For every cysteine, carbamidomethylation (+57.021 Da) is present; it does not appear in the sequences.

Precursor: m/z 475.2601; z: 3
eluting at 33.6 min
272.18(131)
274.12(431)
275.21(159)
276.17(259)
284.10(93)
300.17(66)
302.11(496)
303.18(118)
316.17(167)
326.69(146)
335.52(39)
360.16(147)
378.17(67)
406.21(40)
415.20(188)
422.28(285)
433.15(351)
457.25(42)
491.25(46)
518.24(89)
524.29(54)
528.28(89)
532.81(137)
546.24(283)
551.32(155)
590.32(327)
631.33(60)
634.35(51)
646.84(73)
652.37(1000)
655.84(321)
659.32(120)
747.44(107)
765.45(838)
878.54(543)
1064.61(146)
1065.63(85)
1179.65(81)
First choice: IMDWLITEFKK (0.99)
Modified residues: none
Error: +0.3 ppm
Matched intensity: 90%
Cleavages seen: 9 of 10
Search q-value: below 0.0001
Fragment ions: 274.12 (DW-28 internal), 275.21 (y2), 276.17 (FK internal), 302.11 (DW internal), 326.69 (y5^2+), 360.16 (b3), 378.17 (TEF internal), 415.20 (DWL internal), 422.28 (y3), 433.15 (MDW internal), 491.25 (ITEF internal), 518.24 (a4), 524.29 (y8-17^2+), 528.28 (DWLI internal), 532.81 (y8^2+), 546.24 (b4), 551.32 (y4), 590.32 (y9^2+), 631.33 (a5), 634.35 (y5-18), 646.84 (y10-18^2+), 652.37 (y5), 655.84 (y10^2+), 659.32 (b5), 747.44 (y6-18), 765.45 (y6), 878.54 (y7), 1064.61 (y8), 1179.65 (y9)

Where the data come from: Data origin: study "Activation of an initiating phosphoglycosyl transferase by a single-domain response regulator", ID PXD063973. The sample was obtained from Myxococcus xanthus DK 1622. Sample conditions: strain: DK1622 background; material: cells. Proteins were subjected to digestion with trypsin. The instrument in this experiment was Orbitrap Exploris 480; ions were fragmented by HCD.